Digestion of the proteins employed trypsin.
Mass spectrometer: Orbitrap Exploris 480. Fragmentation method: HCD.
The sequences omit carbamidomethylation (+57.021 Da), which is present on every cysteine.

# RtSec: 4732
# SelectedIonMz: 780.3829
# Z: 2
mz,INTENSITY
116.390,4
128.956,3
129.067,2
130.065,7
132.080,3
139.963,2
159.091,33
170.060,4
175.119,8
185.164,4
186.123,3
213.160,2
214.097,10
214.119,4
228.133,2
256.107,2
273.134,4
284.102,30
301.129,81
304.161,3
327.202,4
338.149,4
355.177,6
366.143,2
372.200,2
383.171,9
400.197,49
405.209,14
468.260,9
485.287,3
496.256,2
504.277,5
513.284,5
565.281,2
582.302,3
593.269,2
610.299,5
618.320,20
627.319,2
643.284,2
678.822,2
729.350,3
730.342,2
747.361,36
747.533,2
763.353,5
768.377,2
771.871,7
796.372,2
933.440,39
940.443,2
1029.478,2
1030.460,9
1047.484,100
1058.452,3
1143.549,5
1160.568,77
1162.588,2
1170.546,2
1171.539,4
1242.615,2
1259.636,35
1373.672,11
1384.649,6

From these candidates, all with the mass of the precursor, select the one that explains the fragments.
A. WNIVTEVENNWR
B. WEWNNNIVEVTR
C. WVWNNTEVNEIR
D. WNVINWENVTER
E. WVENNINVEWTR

The answer is D, WNVINWENVTER.

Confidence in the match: 99%
Marked peaks: y8+ = 1047.48 | b2+ = 301.13 | y9+ = 1160.57 | b3+ = 400.20 | y7+ = 933.44 | y6+ = 747.36 | y10+ = 1259.64 | imm. W = 159.09 | b2-NH3+ = 284.10 | y5+ = 618.32 | y3+ = 405.21 | y11+ = 1373.67 | y8-NH3+ = 1030.46 | b3-NH3+ = 383.17 | y1+ = 175.12 | precursor-NH3++ = 771.87 | y4+ = 504.28 | y9-NH3+ = 1143.55 | b4+ = 513.28 | b5-NH3+ = 610.30 | int NV = 214.12 | int NVI = 327.20 | int VI-CO = 185.16 | a2+ = 273.13 | int NV-CO = 186.12 | y2+ = 304.16 | a4+ = 485.29 | y6-H2O+ = 729.35 | b5+ = 627.32 | b4-NH3+ = 496.26 | y6-NH3+ = 730.34 | a3+ = 372.20 | b6-NH3+ = 796.37 | y10-NH3+ = 1242.62 | int VI = 213.16 | int IN = 228.13 | y8-H2O+ = 1029.48